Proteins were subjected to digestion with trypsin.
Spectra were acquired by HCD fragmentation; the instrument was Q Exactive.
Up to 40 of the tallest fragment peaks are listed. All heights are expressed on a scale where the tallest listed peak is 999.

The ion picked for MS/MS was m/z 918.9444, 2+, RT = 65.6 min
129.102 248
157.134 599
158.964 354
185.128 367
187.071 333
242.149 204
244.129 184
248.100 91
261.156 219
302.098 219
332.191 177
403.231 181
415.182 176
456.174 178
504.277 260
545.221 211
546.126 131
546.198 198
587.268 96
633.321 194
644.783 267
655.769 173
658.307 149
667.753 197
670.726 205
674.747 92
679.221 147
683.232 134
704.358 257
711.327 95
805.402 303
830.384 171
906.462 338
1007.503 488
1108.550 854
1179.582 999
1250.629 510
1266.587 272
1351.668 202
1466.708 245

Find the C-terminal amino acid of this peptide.
Lysine (K)

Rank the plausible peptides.
1. AIGEDTAATTTTAETAANK, 0.99

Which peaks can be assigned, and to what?
129.102 [y1-H2O], 157.134 [a2], 185.128 [b2], 187.071 [GE internal], 242.149 [b3], 244.129 [y2-NH3], 261.156 [y2], 302.098 [GED internal], 332.191 [y3], 403.231 [y4], 415.182 [IGED internal], 504.277 [y5], 587.268 [b6], 633.321 [y6], 658.307 [b7], 704.358 [y7], 711.327 [b8-H2O], 805.402 [y8], 830.384 [b9], 906.462 [y9], 1007.503 [y10], 1108.550 [y11], 1179.582 [y12], 1250.629 [y13], 1351.668 [y14], 1466.708 [y15]